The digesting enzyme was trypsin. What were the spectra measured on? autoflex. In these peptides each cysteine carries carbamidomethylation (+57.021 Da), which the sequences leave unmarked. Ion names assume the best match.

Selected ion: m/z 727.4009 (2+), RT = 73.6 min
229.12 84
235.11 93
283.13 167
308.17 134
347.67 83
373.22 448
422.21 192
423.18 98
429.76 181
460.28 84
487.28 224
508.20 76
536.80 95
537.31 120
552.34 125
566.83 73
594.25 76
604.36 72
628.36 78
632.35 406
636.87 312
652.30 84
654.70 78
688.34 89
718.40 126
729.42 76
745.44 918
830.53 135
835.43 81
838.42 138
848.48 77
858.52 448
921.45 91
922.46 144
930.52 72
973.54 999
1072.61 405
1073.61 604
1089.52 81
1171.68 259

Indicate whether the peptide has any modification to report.
None.

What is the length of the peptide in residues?
13 residues.

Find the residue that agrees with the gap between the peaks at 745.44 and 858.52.
Spacing 113.08 -> leucine or isoleucine (L/I), residue mass 113.08.

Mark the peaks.
283.13 -> y2 +TY, 308.17 -> b3 +VHA, 422.21 -> b4 +N, 632.35 -> b6 +PL, 745.44 -> b7 +L, 373.22 -> b7^2, 858.52 -> b8 +I, 429.76 -> b8^2, 973.54 -> b9 +D, 487.28 -> b9^2, 1072.61 -> b10 +V, 536.80 -> b10^2, 1171.68 -> b11 +V, 636.87 -> b12^2 +T, 628.36 -> b12-NH3^2, 604.36 -> a6, 830.53 -> a8, 718.40 -> parent-H2O^2, 229.12 -> ID internal

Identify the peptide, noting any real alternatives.
VHANPLLIDVVTY [confident]

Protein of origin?
Apolipoprotein B-100 (APOB, P04114), residues 401 to 413.

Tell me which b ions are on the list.
b3, b4, b6, b7, b8, b9, b10, b11 and b12.

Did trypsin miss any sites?
Count: 0.

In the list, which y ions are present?
y2.